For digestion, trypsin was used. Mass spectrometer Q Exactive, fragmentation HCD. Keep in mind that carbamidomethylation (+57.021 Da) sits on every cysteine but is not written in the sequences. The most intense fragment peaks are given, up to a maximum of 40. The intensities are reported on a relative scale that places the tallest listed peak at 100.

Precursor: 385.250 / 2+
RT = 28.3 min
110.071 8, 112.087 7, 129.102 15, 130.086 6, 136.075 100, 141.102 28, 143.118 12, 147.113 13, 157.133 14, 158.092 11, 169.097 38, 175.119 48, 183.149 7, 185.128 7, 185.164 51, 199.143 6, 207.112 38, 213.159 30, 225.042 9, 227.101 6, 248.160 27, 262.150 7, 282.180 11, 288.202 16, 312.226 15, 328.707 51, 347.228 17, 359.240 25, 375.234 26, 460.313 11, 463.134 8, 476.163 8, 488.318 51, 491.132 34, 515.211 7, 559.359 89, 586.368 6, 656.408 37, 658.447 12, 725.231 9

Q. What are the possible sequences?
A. IPAIISR
ID confidence: 0.98

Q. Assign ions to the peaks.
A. [(112.087, "imm R-17"), (158.092, "y1-17"), (175.119, "y1"), (183.149, "a2"), (262.150, "y2"), (282.180, "b3"), (328.707, "y6^2+"), (375.234, "y3"), (488.318, "y4"), (559.359, "y5"), (656.408, "y6")]

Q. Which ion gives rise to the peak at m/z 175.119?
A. The ion y1 gives the peak at m/z 175.119; it corresponds to the last residue (R), charge 1+.